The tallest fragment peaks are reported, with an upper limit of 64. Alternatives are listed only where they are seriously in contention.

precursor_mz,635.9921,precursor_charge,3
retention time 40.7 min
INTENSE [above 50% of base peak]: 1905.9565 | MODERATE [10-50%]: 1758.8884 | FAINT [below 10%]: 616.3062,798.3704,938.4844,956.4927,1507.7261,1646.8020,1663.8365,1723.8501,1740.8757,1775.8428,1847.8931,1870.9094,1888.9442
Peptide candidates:
1. LERYIYNREEFARF [90%]
Modifications: none
Formula: C88H128N24O24
Explained intensity: 76%
Species: Homo sapiens
Residues whose order the peaks leave open: L1-E2, Y4-I5, Y6-R8, E9-R13
Ion assignments:
1905.9565 → precursor
1663.8365 → y12
1775.8428 → y13-NH3
1507.7261 → y11
1740.8757 → b13
616.3062 → y9^2
1646.8020 → y12-NH3
1723.8501 → b13-NH3
798.3704 → y6

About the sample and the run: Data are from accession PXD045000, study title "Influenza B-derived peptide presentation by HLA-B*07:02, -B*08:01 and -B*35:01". The sample was obtained from Homo sapiens. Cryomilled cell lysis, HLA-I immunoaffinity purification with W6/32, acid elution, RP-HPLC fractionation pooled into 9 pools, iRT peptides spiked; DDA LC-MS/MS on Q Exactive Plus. The sample: strain: C1R.B*07:02; material: B-lymphoblastoid cells; genotype: transfected with HLA-B*07:02; treatment: uninfected; extract: HLA class I peptides immunopurified with W6/32 antibody; fraction: pool 3. Enzyme: none (no digestion step).